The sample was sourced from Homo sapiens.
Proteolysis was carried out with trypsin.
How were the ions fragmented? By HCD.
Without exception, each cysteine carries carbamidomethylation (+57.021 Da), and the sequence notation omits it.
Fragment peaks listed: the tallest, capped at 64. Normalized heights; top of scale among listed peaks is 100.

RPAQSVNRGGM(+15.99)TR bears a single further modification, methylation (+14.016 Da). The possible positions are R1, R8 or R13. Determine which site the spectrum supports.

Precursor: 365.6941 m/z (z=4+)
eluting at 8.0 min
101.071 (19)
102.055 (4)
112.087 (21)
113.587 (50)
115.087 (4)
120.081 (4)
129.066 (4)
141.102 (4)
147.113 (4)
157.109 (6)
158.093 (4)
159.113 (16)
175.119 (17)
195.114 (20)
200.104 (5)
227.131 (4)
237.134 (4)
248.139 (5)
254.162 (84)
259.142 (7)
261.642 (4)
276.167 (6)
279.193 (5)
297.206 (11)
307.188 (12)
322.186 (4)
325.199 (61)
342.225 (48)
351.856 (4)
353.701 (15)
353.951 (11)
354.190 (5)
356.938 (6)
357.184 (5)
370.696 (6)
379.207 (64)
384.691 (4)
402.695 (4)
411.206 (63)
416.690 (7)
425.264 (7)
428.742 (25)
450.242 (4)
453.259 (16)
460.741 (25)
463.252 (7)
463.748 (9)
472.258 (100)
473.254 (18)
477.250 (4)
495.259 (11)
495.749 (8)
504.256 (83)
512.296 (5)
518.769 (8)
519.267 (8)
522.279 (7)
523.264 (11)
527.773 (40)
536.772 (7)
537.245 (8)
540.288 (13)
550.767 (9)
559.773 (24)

Localization to R8 is in line with y1 at 175.119, y2 at 276.167 and y5 at 537.245; localization to R13 is not. Fits R8, not R1: b2 at 254.162, y7++ at 411.206 and y9++ at 504.256. The modification is assigned to R8: RPAQSVNR(+14.02)GGM(+15.99)TR.

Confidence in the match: high
Matched peaks: imm Q = 101.071 | imm R-NH3 = 112.087 | y1-H2O = 157.109 | y1-NH3 = 158.093 | y1 = 175.119 | int. AQ = 200.104 | b4++ = 227.131 | b2-NH3 = 237.134 | b2 = 254.162 | y2-NH3 = 259.142 | b5-H2O++ = 261.642 | y2 = 276.167 | a3 = 297.206 | b3-H2O = 307.188 | b3 = 325.199 | y7-CH4SO++ = 379.207 | y7-NH3++ = 402.695 | y7++ = 411.206 | a4 = 425.264 | y8-CH4SO++ = 428.742 | b4 = 453.259 | y8++ = 460.741 | y9-CH4SO++ = 472.258 | y9++ = 504.256 | a5 = 512.296 | b5-H2O = 522.279 | b5-NH3 = 523.264 | y5 = 537.245 | b5 = 540.288 | y10-NH3++ = 559.773